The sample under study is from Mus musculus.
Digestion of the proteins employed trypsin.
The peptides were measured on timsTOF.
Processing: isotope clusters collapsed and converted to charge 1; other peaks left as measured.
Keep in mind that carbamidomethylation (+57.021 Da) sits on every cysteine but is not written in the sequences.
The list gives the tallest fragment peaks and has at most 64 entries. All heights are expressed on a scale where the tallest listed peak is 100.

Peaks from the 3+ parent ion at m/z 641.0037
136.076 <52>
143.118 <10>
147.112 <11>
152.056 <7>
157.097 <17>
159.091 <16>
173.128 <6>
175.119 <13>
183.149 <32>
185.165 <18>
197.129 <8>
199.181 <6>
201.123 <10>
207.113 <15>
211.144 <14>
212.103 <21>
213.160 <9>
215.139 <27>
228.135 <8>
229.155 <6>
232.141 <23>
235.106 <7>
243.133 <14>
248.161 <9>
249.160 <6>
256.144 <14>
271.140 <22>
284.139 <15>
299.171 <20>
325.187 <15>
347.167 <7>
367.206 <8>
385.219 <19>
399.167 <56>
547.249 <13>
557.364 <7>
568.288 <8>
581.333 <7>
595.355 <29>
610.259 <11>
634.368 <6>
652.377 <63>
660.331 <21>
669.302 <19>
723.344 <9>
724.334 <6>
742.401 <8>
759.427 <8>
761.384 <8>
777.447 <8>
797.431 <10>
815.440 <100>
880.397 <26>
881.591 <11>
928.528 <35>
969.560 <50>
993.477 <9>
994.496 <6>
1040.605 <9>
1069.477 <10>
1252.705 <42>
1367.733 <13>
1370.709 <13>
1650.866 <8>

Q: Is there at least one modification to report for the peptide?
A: No modification to report.

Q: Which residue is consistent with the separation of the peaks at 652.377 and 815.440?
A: The spacing comes out at 163.063. That corresponds to tyrosine (Y), residue mass 163.063.

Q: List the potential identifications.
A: VGNPWDPNILYGPLHTK (prob. 0.99)

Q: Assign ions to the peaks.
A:
136.076  imm. Y
147.112  y1
157.097  b2
159.091  imm. W
183.149  PL-CO internal
211.144  PL internal
212.103  NP internal
228.135  NI internal
248.161  y2
256.144  PW-CO internal
271.140  b3
284.139  PW internal
325.187  PNI internal
367.206  y3-H2O
385.219  y3
399.167  PWD internal
595.355  y5
610.259  PWDPN internal
634.368  y6-H2O
652.377  y6
669.302  b6
723.344  PWDPNI internal
797.431  y7-H2O
815.440  y7
880.397  b8
928.528  y8
993.477  b9
1252.705  y11
1367.733  y12
1650.866  y14